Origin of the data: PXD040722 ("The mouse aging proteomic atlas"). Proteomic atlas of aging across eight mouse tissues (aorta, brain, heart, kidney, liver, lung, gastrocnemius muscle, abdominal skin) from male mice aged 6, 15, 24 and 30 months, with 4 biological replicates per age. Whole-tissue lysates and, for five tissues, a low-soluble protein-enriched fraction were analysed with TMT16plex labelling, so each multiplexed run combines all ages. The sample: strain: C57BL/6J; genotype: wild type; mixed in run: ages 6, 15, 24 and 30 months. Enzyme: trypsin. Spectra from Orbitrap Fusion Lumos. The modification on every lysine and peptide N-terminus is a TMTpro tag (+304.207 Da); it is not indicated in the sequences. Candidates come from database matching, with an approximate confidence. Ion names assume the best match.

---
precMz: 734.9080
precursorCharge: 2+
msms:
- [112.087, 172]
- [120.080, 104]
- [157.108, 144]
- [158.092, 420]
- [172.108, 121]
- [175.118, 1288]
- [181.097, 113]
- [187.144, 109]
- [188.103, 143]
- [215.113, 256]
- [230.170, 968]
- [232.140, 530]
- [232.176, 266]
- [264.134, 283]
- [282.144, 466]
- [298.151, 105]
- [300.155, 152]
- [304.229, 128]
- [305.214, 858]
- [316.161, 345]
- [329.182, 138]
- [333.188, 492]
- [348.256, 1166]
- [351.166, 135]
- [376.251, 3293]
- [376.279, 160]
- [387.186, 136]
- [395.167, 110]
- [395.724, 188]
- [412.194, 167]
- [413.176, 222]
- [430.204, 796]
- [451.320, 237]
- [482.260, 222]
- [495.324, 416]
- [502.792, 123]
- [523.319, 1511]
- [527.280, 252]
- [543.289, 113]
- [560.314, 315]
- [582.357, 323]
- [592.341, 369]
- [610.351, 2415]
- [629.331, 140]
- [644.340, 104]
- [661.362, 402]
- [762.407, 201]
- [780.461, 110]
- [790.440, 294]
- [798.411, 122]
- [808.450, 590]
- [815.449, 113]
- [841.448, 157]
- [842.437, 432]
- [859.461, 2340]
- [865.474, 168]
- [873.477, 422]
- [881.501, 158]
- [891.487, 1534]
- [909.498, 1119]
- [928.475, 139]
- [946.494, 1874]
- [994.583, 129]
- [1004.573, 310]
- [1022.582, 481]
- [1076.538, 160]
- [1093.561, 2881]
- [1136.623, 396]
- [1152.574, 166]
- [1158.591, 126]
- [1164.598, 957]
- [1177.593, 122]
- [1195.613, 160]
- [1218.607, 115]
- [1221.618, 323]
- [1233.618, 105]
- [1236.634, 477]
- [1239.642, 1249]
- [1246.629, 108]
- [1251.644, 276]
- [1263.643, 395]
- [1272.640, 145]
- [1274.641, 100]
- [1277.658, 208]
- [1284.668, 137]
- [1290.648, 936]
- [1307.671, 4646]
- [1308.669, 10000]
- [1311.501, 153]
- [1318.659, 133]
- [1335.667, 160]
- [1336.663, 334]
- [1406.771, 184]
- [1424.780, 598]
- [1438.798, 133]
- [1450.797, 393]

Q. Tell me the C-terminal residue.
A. R (arginine).

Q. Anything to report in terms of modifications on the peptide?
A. No, nothing to report.

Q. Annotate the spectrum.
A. 112.087 -> R-NH3 immonium, 120.080 -> F immonium, 157.108 -> y1-H2O+, 158.092 -> y1-NH3+, 175.118 -> y1+, 215.113 -> y2-NH3+, 232.140 -> y2+, 282.144 -> internal PTT-H2O, 300.155 -> internal PTT, 305.214 -> whole tag, 316.161 -> y3-NH3+, 329.182 -> internal TIN, 333.188 -> y3+, 348.256 -> a1+, 376.251 -> b1+, 387.186 -> internal SPTT, 430.204 -> y4-NH3+, 495.324 -> a2+, 523.319 -> b2+, 527.280 -> internal PTTIN, 543.289 -> y5-NH3+, 560.314 -> y5+, 582.357 -> a3+, 592.341 -> b3-H2O+, 610.351 -> b3+, 644.340 -> y6-NH3+, 661.362 -> y6+, 762.407 -> y7+, 780.461 -> a5+, 790.440 -> b5-H2O+, 808.450 -> b5+, 841.448 -> y8-H2O+, 842.437 -> y8-NH3+, 859.461 -> y8+, 881.501 -> a6+, 891.487 -> b6-H2O+, 909.498 -> b6+, 928.475 -> y9-H2O+, 946.494 -> y9+, 994.583 -> a7+, 1004.573 -> b7-H2O+, 1022.582 -> b7+, 1076.538 -> y10-NH3+, 1093.561 -> y10+, 1136.623 -> b8+, 1277.658 -> b10-NH3+

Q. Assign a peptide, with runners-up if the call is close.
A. AFSPTTINTGR (confidence 0.99)

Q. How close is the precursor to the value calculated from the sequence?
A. Theoretical m/z 734.9076; mass error +0.6 ppm.

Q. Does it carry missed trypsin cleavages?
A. No missed sites.

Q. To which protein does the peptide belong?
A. Protein transport protein Sec61 subunit alpha isoform 2 (Sec61a2, Q9JLR1), residues 195 to 205.

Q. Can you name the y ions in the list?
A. y1, y2, y3, y5, y6, y7, y8, y9 and y10.